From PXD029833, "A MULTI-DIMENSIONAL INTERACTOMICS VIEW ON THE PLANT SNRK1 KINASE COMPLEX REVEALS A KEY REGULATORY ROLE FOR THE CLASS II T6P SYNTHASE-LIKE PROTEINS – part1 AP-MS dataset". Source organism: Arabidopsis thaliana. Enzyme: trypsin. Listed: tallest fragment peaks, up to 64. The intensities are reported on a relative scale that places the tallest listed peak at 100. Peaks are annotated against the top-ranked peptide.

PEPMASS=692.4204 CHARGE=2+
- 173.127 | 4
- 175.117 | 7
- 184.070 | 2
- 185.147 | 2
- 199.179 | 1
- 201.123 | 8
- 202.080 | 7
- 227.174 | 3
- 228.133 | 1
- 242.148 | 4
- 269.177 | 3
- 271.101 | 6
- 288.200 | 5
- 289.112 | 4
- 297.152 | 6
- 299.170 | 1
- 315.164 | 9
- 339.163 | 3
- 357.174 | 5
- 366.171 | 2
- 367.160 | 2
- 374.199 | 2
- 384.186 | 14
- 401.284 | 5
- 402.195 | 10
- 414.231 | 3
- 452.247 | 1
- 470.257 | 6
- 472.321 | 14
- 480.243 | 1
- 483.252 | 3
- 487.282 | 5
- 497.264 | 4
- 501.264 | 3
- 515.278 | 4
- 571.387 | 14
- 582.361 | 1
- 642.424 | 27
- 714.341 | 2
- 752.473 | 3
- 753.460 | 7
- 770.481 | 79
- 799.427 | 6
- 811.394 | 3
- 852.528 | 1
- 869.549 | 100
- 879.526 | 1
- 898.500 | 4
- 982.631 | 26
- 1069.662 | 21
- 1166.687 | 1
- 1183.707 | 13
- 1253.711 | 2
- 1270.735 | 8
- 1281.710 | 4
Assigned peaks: a2 (173.127), y1 (175.117), int. SN-H2O (184.070), int. LL-CO (199.179), b2 (201.123), int. SN (202.080), int. LL (227.174), int. VQ (228.133), int. AVA (242.148), int. SNS-H2O (271.101), y2 (288.200), int. SNS (289.112), b3-H2O (297.152), int. VQA (299.170), b3 (315.164), a4 (374.199), b4-H2O (384.186), y3 (401.284), b4 (402.195), int. NSLV (414.231), y4 (472.321), a5 (487.282), b5-H2O (497.264), b5 (515.278), y5 (571.387), y6 (642.424), y7-NH3 (753.460), y7 (770.481), y8-NH3 (852.528), y8 (869.549), y9 (982.631), y10 (1069.662), y11-NH3 (1166.687), y11 (1183.707), y12-NH3 (1253.711), y12 (1270.735)
Call: LSNSLVQAVALLR
Reliability: 0.99
Runners-up: none
Mods: none; Chemical formula: C61H110N18O18; Monoisotopic mass: 1382.8245 Da; Error: +1.2 ppm; Bonds covered: 12 of 12; Measured neutral mass: 1382.826 Da; Order taken from the database: none